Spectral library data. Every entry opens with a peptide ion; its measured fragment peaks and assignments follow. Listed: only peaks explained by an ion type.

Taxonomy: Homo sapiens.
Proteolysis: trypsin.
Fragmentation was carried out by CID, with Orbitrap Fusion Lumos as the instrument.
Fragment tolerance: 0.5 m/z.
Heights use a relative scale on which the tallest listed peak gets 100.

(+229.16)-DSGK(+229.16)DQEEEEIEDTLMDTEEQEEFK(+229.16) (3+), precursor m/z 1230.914
481.5	20	b5++
523.4	11	y2+
652.4	9	y3+
739.2	13	b9++
803.5	30	b10++
860.0	18	b11++
909.5	9	y5+
924.9	33	b12++
961.6	8	b5+
982.2	100	b13++
1020.6	8	y6-H2O+
1021.6	9	y6-NH3+
1023.6	15	b14-H2O++
1032.7	15	b14++
1038.5	16	y6+
1154.9	27	b16++
1167.6	14	y7+
1201.5	9	b7-NH3+
1212.3	41	b17++
1262.7	15	b18++
1268.7	16	y8+
1327.4	7	b19++
1383.6	28	y9+
1384.6	15	y9+ isotope
1514.5	22	y10+
1515.7	10	y10+ isotope
1658.6	8	b24++
1728.9	13	y12+
Estimated probability: 0.99

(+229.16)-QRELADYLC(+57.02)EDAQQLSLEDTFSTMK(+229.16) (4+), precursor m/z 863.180
376.3	68	y1+
507.4	62	y2+
608.4	43	y3+
609.9	49	b8++
695.4	61	y4+
696.5	14	y4+ isotope
754.6	19	b10++
812.0	23	b11++
847.6	42	b12++
911.6	32	b13++
942.5	29	b6+
975.6	50	b14++
1032.3	100	b15++
1058.4	21	y7+
1075.7	40	b16++
1132.5	55	b17++
1196.8	33	b18++
1254.2	15	b19++
1296.1	36	b20-NH3++ or b20-H2O++
1304.9	39	b20++
1378.4	10	b21++
Estimated probability: 0.99

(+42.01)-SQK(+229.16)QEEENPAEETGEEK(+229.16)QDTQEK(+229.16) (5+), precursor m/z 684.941
230.2	11	a2+
376.3	16	y1+
436.9	52	b5++
501.3	13	b6++
505.4	21	y2+
565.9	14	b7++
615.5	27	b3+
633.4	14	y3+
668.0	19	y7++
726.6	28	y15+++ or b4-NH3+
743.5	8	b4+
764.6	25	y16+++
807.6	32	y17+++
825.6	29	y10++
849.5	6	y5+
850.7	100	y18+++
872.5	10	b5+
876.2	8	y11++
893.6	48	y19+++
930.4	40	b20+++ or y20-H2O+++
936.3	27	y20+++
977.5	7	y6+
Estimated probability: 0.99